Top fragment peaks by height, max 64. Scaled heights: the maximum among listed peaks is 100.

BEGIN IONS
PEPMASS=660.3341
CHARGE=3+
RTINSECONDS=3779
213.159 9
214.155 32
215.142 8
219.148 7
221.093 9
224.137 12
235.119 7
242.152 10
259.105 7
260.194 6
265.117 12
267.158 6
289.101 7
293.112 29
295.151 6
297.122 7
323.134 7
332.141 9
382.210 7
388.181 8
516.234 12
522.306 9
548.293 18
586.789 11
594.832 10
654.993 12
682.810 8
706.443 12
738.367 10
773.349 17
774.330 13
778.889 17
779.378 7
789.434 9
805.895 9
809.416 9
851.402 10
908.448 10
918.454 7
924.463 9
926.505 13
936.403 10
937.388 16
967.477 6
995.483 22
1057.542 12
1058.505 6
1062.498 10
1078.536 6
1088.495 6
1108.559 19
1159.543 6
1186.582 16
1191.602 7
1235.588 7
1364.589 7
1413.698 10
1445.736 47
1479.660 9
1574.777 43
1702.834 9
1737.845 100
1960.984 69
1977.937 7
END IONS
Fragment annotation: 260.194 -> y2, 548.293 -> y4, 789.434 -> y6, 918.454 -> y7, 1445.736 -> y11, 1574.777 -> y12, 1737.845 -> y13, 242.152 -> b2, 1057.542 -> y8-NH3, 778.889 -> y12-H2O^2, 779.378 -> y12-NH3^2, 224.137 -> b2-H2O, 388.181 -> b3-NH3, 774.330 -> b6-H2O, 586.789 -> b9-H2O^2, 1413.698 -> b11-H2O, 851.402 -> b13-H2O^2, 908.448 -> b14-NH3^2, 214.155 -> a2, 265.117 -> YE-CO internal, 293.112 -> YE internal
Top hit: QIYEEELRELQC[Carbamidomethyl]QIK
Conf.: 0.99
Lower-ranked matches: none
Modifications: carbamidomethylation on C12
Formula: C85H139N23O29S
Error: -1.3 ppm
Intensity explained: 48%
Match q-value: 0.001
Order taken from the database: Q1-I2, E5-R8, L10-Q11, C12-Q13, I14-K15

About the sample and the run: The sample was obtained from Oncorhynchus mykiss. The sample: material: posterior intestinal mucosa; treatment: mock exposure (sterile tryptic soya broth); time: 3 days post exposure; extract: FASP tryptic digest. The protein sample was treated with trypsin for digestion. Mass spectrometer: TripleTOF 5600.